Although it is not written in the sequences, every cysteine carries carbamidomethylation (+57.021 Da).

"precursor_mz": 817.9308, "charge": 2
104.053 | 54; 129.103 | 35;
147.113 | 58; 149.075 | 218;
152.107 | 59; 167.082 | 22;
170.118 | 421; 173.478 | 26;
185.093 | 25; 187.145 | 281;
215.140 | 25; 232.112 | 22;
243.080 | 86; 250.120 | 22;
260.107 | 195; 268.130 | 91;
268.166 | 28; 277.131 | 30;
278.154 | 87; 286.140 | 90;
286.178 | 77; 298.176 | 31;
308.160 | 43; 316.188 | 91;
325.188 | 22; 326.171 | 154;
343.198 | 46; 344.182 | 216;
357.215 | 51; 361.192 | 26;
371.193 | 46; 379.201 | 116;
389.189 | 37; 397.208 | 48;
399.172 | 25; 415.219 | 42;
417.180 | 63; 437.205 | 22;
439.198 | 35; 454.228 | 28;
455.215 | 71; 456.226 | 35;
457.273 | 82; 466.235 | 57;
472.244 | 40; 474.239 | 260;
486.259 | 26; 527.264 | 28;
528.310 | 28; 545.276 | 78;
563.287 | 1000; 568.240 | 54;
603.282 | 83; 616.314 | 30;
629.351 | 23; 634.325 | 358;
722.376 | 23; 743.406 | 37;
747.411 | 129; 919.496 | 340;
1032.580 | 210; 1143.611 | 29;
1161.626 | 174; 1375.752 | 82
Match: MQK[hydroxyisobutyryl]EITALAPSTMK
Certainty: highly likely
Calculated monoisotopic mass: 1633.8419 Da; Explained intensity: 78%; Backbone bonds with an ion: 11 of 13; Measured neutral mass: 1633.847 Da; Residues whose order the peaks leave open: M1-Q2, T6-A7
Ion assignments:
y1 147.11
y2 278.15
y3 379.20
y4 466.24
y5 563.29
y6 634.33
y7 747.41
y9 919.50
y10 1032.58
y11 1161.63
y12 1375.75
b2 260.11
b3 474.24
b4 603.28
y1-H2O 129.10
y3-H2O 361.19
y5-H2O 545.28
y6-H2O 616.31
y11-H2O 1143.61
y13-H2O++ 743.41
b2-NH3 243.08
b3-H2O 456.23
a2 232.11
internal PS-H2O 167.08
internal PS 185.09
internal IT-CO 187.15
internal IT 215.14
internal PST-H2O 268.13
internal ITA-H2O 268.17
internal PST 286.14
internal ITA 286.18
internal K[hydroxyisobutyryl]E-CO 316.19
internal K[hydroxyisobutyryl]E-H2O 326.17
internal QK[hydroxyisobutyryl] 343.20
internal K[hydroxyisobutyryl]E 344.18
internal TALA 357.22
internal EITA 415.22
internal PSTM 417.18
internal QK[hydroxyisobutyryl]E-H2O 454.23
internal QK[hydroxyisobutyryl]E 472.24
M immonium 104.05

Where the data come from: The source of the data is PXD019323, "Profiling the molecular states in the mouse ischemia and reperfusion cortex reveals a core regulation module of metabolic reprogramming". Biological source: Mus musculus. Digested with trypsin. Fragmentation by HCD; spectra measured on Q Exactive Plus.